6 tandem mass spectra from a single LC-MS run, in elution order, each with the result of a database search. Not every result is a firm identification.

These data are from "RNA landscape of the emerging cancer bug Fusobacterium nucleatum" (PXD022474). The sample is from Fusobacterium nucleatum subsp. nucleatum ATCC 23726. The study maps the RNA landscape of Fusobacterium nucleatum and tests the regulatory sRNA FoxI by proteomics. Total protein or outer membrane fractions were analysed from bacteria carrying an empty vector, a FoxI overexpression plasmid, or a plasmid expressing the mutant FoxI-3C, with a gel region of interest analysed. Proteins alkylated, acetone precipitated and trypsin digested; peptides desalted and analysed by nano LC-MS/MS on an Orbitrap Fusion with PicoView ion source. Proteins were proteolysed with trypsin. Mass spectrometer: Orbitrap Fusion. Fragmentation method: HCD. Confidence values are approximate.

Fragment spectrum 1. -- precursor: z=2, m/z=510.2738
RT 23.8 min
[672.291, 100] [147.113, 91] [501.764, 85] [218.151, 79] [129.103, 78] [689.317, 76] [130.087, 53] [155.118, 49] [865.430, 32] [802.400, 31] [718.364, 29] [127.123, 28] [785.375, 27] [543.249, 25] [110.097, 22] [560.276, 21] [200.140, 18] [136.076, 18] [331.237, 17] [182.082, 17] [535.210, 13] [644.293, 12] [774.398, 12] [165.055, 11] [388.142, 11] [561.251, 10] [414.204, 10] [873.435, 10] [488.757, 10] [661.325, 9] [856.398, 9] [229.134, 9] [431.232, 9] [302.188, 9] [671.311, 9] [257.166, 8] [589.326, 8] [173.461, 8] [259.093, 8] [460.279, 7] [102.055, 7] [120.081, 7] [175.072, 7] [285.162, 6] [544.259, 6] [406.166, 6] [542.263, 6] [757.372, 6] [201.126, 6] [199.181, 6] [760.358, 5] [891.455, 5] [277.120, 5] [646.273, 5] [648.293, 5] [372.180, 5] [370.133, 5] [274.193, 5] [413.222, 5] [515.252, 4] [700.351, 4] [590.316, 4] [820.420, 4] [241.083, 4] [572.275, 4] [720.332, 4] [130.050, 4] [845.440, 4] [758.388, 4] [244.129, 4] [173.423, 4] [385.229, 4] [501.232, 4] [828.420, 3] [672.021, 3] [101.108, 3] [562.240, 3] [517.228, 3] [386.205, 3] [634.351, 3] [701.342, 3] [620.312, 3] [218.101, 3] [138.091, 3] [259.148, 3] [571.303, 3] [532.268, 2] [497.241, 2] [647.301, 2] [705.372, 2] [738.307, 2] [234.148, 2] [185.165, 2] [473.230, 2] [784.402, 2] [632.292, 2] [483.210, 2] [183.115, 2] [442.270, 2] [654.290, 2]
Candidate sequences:
  [+26.0157]-KFEEEIAK - probable, 90%
Bond coverage: 7 of 7
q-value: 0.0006
Assigned peaks: 101.11 (imm K); 102.06 (imm E); 120.08 (imm F); 127.12 (a(1)); 129.10 (y(1)-H2O); 130.09 (y(1)-NH3); 147.11 (y(1)); 155.12 (b(1)); 200.14 (y(2)-H2O); 201.13 (y(2)-NH3); 218.15 (y(2)); 241.08 (int EE-H2O); 259.09 (int EE); 274.19 (a(2)); 277.12 (int FE); 285.16 (b(2)-NH3); 302.19 (b(2)); 331.24 (y(3)); 372.18 (int EEI); 413.22 (b(3)-H2O); 414.20 (b(3)-NH3); 431.23 (b(3)); 442.27 (y(4)-H2O); 460.28 (y(4)); 501.76 (precursor-NH3++); 535.21 (int FEEE); 542.26 (b(4)-H2O); 543.25 (b(4)-NH3); 560.28 (b(4)); 571.30 (y(5)-H2O); 589.33 (y(5)); 661.33 (a(5)); 671.31 (b(5)-H2O); 672.29 (b(5)-NH3); 689.32 (b(5)); 700.35 (y(6)-H2O); 701.34 (y(6)-NH3); 718.36 (y(6)); 785.38 (b(6)-NH3); 802.40 (b(6)); 845.44 (a(7)); 865.43 (y(7)); 873.44 (b(7))

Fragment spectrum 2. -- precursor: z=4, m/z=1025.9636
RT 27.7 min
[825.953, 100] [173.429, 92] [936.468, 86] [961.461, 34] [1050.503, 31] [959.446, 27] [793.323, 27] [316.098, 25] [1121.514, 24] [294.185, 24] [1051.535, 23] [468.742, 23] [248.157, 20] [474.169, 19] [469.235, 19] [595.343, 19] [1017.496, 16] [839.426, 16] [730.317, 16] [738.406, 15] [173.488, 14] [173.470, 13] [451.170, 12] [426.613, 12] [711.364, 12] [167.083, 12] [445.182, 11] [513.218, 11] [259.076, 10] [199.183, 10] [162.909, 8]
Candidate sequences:
  EM[+15.9949]GYTNVYPVKEQEKPDGNFPTC[+57.0215]DYANPEDTTVFK isolated at M+1 - possible, 60%
  another sequence or form - possible, 40%
Assigned peaks: 259.08 (b(2)-H2O); 294.19 (y(2)); 316.10 (b(3)-H2O); 468.74 (y(8)++); 474.17 (int PTC[+57.0215]D); 595.34 (y(5)); 793.32 (b(7)-H2O); 839.43 (y(7)); 936.47 (y(8)); 1050.50 (y(9))

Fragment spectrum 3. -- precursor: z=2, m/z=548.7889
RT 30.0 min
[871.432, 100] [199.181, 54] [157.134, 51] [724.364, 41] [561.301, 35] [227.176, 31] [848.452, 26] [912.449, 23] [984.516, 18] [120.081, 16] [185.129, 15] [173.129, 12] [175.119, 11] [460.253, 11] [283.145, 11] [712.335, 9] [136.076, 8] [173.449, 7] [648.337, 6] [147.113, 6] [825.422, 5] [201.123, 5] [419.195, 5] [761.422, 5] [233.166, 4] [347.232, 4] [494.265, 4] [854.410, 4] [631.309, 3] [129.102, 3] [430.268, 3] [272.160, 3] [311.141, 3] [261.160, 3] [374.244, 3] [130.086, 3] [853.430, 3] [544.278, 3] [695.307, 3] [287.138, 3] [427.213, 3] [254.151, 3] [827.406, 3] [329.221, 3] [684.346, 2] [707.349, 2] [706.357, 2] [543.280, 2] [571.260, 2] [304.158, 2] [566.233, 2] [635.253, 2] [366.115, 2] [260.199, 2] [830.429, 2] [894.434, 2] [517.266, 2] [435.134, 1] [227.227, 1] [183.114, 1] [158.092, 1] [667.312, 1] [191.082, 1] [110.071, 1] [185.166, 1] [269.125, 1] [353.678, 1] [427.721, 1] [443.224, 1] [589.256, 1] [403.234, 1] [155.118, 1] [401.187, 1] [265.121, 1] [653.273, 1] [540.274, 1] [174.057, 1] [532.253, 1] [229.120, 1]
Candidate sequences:
  ALSLW[+31.9898]M[+15.9949]SIK - likely, 75%
  ALSIW[+31.9898]M[+15.9949]SIK - unlikely, 10%
Assigned peaks, assuming the first: 129.10 (y(1)-H2O); 130.09 (y(1)-NH3); 147.11 (y(1)); 157.13 (a(2)); 185.13 (b(2)); 254.15 (b(3)-H2O); 260.20 (y(2)); 272.16 (b(3)); 329.22 (y(3)-H2O); 347.23 (y(3)); 419.20 (int SLW[+31.9898]); 430.27 (y(4)-CH4SO); 494.27 (y(4)); 540.27 (precursor-NH3++); 566.23 (int SLW[+31.9898]M[+15.9949]); 648.34 (y(5)-CH4SO); 695.31 (y(5)-NH3); 712.34 (y(5)); 761.42 (y(6)-CH4SO); 825.42 (y(6)); 848.45 (y(7)-CH4SO); 894.43 (y(7)-H2O); 912.45 (y(7))

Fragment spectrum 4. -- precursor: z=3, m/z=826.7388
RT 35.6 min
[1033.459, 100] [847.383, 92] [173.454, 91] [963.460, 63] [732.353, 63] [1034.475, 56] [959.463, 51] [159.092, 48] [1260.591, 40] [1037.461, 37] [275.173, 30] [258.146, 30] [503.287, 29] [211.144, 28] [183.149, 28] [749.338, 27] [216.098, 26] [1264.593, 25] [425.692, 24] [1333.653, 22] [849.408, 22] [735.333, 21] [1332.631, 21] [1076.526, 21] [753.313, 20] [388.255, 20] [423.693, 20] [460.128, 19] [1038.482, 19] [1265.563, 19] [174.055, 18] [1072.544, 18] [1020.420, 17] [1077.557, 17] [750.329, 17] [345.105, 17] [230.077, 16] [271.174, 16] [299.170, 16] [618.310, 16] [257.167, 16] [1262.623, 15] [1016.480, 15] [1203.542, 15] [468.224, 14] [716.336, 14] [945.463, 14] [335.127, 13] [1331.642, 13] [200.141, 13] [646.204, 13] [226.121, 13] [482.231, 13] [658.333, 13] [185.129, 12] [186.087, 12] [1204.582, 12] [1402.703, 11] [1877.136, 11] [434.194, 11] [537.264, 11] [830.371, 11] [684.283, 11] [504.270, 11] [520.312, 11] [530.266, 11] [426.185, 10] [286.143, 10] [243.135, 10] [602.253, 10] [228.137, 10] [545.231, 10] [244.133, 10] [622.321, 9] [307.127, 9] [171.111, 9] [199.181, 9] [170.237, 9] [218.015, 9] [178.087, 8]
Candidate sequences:
  DKW[+3.9949]GDFPIIAAGGIWDNDDIQK - unlikely, 35%
  DKWGDFPIIAAGGIW[+3.9949]DNDDIQK - unlikely, 20%
  another sequence or form - possible, 45%
Assigned peaks, assuming the first: 159.09 (imm W); 171.11 (int GI); 183.15 (int PI-CO); 185.13 (int IA); 186.09 (int AGG); 211.14 (int PI); 226.12 (b(2)-H2O); 230.08 (int DN); 243.14 (y(4)-H2O++); 244.13 (b(2)); 258.15 (y(2)-NH3); 275.17 (y(2)); 299.17 (int AGGI); 345.11 (int DND); 388.26 (y(3)); 425.69 (b(7)++); 460.13 (int DNDD); 482.23 (b(8)++); 503.29 (y(4)); 530.27 (b(9)-NH3++); 618.31 (y(5)); 658.33 (b(13)-NH3++); 732.35 (y(6)); 753.31 (b(6)); 847.38 (y(7)); 945.46 (b(8)-H2O); 963.46 (b(8)); 1033.46 (y(8)); 1037.46 (b(19)-NH3++); 1076.53 (b(9)); 1203.54 (y(10)); 1260.59 (y(11)); 1331.64 (y(12))

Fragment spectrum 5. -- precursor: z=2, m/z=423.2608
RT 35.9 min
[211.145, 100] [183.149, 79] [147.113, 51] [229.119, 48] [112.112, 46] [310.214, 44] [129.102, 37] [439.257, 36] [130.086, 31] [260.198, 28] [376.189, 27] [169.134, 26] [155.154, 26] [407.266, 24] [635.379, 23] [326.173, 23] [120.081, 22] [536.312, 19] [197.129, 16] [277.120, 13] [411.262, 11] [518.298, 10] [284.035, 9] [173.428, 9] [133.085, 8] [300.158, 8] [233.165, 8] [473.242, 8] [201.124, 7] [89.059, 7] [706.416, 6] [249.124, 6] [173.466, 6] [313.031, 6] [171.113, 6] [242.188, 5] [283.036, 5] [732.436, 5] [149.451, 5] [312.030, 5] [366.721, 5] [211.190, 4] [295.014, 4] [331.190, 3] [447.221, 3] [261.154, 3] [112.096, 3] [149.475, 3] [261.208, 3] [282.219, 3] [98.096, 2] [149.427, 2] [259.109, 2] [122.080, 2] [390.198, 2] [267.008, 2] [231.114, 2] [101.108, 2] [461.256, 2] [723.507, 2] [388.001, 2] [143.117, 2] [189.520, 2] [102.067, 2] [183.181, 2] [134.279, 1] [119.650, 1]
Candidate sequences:
  [+26.0157]-IAVEFLK - probable, 90%
Bond coverage: 6 of 6
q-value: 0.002
Assigned peaks: 101.11 (imm K); 112.11 (a(1)); 120.08 (imm F); 129.10 (y(1)-H2O); 130.09 (y(1)-NH3); 143.12 (int AV-CO); 147.11 (y(1)); 171.11 (int AV); 183.15 (a(2)); 201.12 (int VE-CO); 211.15 (b(2)); 229.12 (int VE); 242.19 (y(2)-H2O); 249.12 (int EF-CO); 259.11 (int EF-H2O); 260.20 (y(2)); 277.12 (int EF); 282.22 (a(3)); 300.16 (int AVE); 310.21 (b(3)); 376.19 (int VEF); 407.27 (y(3)); 411.26 (a(4)); 439.26 (b(4)); 518.30 (y(4)-H2O); 536.31 (y(4)); 635.38 (y(5)); 706.42 (y(6))

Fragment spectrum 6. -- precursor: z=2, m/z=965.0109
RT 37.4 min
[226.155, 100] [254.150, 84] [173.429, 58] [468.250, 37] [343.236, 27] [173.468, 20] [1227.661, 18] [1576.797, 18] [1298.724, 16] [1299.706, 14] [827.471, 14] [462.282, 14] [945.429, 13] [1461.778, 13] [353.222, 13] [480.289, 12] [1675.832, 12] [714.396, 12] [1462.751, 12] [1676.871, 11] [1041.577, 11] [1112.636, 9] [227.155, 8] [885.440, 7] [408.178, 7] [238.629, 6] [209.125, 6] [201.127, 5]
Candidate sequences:
  [+26.0157]-NIVDYADATILSFHPVK - probable, 85%
  another sequence or form - unlikely, 15%
Bond coverage: 10 of 16
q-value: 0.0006
Assigned peaks: 226.16 (a(2)); 254.15 (b(2)); 343.24 (y(3)); 353.22 (b(3)); 462.28 (y(4)-H2O); 468.25 (b(4)); 480.29 (y(4)); 714.40 (y(6)); 827.47 (y(7)); 1112.64 (y(10)); 1227.66 (y(11)); 1298.72 (y(12)); 1461.78 (y(13)); 1576.80 (y(14))